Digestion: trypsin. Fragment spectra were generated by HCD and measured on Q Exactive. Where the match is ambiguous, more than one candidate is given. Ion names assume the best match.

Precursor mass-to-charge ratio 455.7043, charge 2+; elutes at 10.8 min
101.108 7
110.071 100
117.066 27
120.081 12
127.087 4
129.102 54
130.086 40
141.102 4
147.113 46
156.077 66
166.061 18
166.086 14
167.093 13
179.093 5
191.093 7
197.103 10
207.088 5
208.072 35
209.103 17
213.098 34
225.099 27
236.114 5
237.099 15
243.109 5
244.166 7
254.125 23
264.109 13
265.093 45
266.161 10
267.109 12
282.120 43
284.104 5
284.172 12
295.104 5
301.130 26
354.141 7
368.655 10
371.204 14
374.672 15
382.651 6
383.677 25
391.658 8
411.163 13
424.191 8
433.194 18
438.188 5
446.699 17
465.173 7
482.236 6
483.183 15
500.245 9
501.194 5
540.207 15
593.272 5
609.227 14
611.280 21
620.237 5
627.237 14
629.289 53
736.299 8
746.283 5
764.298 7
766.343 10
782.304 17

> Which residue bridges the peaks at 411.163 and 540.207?
Gap: 129.044 | Match: glutamate (E) | Residue mass: 129.043

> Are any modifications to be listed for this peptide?
Yes, record carbamidomethylation on the N-terminus.

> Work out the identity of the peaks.
y1: 147.11
y2: 284.17
y3: 371.20
y4: 500.25
y5: 629.29
y6: 766.34
y6++: 383.68
b2: 282.12
b3: 411.16
b4: 540.21
b5: 627.24
b6: 764.30
b6++: 382.65
y1-H2O: 129.10
y1-NH3: 130.09
y2-H2O: 266.16
y4-H2O: 482.24
y5-H2O: 611.28
y6-H2O++: 374.67
b2-H2O: 264.11
b5-H2O: 609.23
b6-H2O: 746.28
a1: 117.07
a2: 254.13
a6: 736.30
prec-H2O++: 446.70
SH-CO internal: 197.10
SH-H2O internal: 207.09
SH internal: 225.10
HE internal: 267.11
ESH internal: 354.14
HEES internal: 483.18
imm K: 101.11
imm H: 110.07

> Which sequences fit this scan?
[+57.0215]-SHEESHK 0.85

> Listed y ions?
y1, y2, y3, y4, y5 and y6.

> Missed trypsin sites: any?
Missed sites: 0.

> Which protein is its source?
Protein S100-A8 (S100A8, P05109), residues 86 to 92.

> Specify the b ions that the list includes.
b2, b3, b4, b5 and b6.